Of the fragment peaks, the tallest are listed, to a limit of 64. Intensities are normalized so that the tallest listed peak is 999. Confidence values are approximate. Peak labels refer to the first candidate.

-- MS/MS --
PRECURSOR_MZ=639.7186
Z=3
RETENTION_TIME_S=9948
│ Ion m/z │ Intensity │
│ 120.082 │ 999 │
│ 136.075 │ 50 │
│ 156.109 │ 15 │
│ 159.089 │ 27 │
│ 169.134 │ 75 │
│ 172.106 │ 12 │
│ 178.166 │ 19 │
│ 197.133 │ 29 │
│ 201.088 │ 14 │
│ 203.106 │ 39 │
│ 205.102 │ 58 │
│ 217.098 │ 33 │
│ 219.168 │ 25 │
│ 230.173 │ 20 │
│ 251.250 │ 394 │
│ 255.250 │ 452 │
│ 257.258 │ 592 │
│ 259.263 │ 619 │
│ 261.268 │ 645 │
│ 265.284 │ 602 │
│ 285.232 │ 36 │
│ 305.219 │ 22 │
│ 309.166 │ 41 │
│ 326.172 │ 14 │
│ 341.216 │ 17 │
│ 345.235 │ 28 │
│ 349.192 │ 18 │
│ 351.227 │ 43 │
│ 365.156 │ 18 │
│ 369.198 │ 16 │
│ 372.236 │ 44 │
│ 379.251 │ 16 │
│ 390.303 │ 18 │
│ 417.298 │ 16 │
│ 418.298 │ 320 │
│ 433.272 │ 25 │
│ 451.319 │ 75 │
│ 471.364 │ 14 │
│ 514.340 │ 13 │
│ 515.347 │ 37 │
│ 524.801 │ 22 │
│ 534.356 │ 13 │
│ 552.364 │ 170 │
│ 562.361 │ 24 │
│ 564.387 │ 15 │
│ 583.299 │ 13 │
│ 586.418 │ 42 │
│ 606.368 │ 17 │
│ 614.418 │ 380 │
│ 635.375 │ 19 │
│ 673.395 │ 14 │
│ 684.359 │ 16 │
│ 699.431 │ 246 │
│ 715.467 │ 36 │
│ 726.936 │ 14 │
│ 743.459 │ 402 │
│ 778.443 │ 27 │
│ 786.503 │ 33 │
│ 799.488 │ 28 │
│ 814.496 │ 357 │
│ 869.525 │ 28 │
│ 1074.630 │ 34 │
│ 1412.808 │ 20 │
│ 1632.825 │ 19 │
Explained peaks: 451.319 y1 +K[+304.2071], 552.364 y2 +T, 699.431 y3 +F, 869.525 y5 +AV, 418.298 b1 +[+304.2071]-L, 515.347 b2 +P, 614.418 b3 +V, 743.459 b4 +E, 814.496 b5 +A, 534.356 y2-H2O, 341.216 y3-H2O^2, 390.303 a1, 586.418 a3, 715.467 a4, 786.503 a5, 201.088 int EA, 326.172 int PVE, 120.082 immonium F
Peptide matches:
#1 [+304.2071]-LPVEAFSAVFTK[+304.2071]: very strong
PTMs: a TMTpro tag on the N-terminus and a TMTpro tag on K12 | Chemical formula: C79[13C]14H147N15[15N]4O23 | Precursor mass error: +3.7 ppm | Intensity explained: 42% | Cleavages seen: 9 of 11 | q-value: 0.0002 | Neutral mass: 1916.134 Da

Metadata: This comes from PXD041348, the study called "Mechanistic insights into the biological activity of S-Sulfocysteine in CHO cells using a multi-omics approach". Sample from Cricetulus griseus. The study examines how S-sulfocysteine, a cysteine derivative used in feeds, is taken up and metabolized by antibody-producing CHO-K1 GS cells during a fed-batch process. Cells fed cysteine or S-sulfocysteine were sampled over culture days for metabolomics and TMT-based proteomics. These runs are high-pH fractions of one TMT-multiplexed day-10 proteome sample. Experimental condition: run type: fraction series; strain: CHO-K1 GS; material: cells; extract: tryptic peptides, high pH reversed-phase fraction; fraction: fraction 4. Proteins were cut into peptides with trypsin. The experiment used timsTOF Pro as its mass spectrometer.